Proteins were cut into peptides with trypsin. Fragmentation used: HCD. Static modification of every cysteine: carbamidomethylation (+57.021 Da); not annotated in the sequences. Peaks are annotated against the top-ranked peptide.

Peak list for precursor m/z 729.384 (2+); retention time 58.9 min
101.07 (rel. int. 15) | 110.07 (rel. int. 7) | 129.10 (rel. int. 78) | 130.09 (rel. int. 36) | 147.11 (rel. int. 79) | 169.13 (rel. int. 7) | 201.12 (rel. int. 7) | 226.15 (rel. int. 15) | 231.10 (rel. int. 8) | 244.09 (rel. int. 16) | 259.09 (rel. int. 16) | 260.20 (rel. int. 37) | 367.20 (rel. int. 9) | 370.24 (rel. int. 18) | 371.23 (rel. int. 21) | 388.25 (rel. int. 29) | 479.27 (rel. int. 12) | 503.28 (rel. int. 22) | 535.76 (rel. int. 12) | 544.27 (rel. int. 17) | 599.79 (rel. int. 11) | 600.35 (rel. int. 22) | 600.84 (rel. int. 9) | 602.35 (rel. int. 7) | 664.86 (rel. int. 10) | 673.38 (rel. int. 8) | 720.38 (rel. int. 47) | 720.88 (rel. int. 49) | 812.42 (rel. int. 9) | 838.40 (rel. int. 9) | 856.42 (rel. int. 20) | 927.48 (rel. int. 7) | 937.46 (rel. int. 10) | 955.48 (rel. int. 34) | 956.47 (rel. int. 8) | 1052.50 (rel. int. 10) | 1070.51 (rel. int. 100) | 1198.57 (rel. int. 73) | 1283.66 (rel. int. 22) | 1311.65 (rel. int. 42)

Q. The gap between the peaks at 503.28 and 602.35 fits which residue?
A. Taking the difference yields 99.07, in agreement with valine (V), residue mass 99.07.

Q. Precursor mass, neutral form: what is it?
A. Evaluating 2 × (m/z − 1.00728) gives 1456.753 Da.

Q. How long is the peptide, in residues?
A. Residue count: 12.

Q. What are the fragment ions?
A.
b9 1070.51
y1 147.11
y1-H2O 129.10
b10 1198.57
p-NH3^2 720.88
p-H2O^2 720.38
b11 1311.65
y2 260.20
y1-NH3 130.09
b8 955.48
y3 388.25
y4 503.28
a11 1283.66
y3-NH3 371.23
b7 856.42
y3-H2O 370.24
b2 259.09
internal-DQ 244.09
immonium Q 101.07
y8^2 479.27
b9^2 535.76
b10^2 599.79
b9-H2O 1052.50
y11^2 664.86
b8-H2O 937.46
b7-H2O 838.40
a2 231.10
y6 673.38
a8 927.48
y5 602.35

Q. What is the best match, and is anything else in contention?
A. EELERQAVDQIK
Chance of being right: 0.99
Other contenders: -

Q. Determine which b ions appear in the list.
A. b2, b7, b8, b9, b10 and b11.

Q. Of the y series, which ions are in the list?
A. y1, y2, y3, y4, y5, y6, y8 and y11.